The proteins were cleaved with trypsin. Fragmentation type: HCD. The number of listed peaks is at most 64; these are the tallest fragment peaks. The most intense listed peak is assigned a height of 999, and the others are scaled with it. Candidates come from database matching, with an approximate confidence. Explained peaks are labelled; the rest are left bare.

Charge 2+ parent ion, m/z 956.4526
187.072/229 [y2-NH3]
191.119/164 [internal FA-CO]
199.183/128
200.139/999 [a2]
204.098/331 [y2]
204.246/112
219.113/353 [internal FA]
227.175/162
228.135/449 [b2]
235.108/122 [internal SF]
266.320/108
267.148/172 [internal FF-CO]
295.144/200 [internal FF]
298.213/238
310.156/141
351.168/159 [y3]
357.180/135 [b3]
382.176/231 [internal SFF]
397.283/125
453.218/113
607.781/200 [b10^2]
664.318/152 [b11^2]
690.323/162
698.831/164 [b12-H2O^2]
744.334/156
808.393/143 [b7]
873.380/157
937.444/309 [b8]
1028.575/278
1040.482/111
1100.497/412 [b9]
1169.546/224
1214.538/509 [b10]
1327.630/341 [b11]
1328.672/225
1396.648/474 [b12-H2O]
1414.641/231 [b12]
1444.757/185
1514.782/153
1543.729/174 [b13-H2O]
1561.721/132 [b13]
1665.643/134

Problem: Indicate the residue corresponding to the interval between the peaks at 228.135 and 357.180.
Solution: A residue mass of 129.043, that of glutamate (E), matches the observed gap of 129.045.

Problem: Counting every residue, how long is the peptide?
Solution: The peptide is 16 residues long.

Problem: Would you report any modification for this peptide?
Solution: No, there is none to report.

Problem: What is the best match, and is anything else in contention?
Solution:
1. NIETNVHEYNISFFAN [firm]

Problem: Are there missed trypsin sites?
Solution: None present.

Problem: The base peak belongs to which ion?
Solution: m/z 200.139 corresponds to a2, i.e. the first 2 residues (NI), charge 1+, minus CO.